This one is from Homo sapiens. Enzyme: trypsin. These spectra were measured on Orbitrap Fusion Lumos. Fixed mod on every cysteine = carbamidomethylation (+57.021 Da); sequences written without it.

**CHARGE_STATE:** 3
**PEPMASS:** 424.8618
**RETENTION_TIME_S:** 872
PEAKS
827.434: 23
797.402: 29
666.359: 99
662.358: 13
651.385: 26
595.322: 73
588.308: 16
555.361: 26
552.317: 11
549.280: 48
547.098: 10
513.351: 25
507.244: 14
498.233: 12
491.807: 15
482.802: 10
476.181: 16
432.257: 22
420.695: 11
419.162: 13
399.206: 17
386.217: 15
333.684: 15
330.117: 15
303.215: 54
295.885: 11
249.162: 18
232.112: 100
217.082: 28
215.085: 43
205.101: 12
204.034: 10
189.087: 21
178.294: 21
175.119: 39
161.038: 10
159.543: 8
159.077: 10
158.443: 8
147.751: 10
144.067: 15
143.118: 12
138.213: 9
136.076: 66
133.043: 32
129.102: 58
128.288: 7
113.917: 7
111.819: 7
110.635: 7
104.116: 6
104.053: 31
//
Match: CVDTMAYEKR, probability 0.99
Mods: only the fixed ones
Formula: C52H85N15O18S2
Intensity explained: 55%
Cleavages seen: 7 of 9
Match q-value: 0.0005
Protein match: Secretoglobin family 1D member 1 (SCGB1D1, O95968)
Protein positions: 65-74
Species: Homo sapiens
Residues whose order the peaks leave open: C1-V2, D3-T4
What each peak is: 104.05 -> imm(M), 133.04 -> a1, 136.08 -> imm(Y), 175.12 -> y1, 189.09 -> internal DT-CO, 217.08 -> internal DT, 232.11 -> a2, 303.22 -> y2, 333.68 -> y5²⁺, 399.21 -> y6²⁺, 419.16 -> internal DTMA, 432.26 -> y3, 476.18 -> b4, 498.23 -> y8-H2O²⁺, 507.24 -> y8²⁺, 595.32 -> y4, 666.36 -> y5, 797.40 -> y6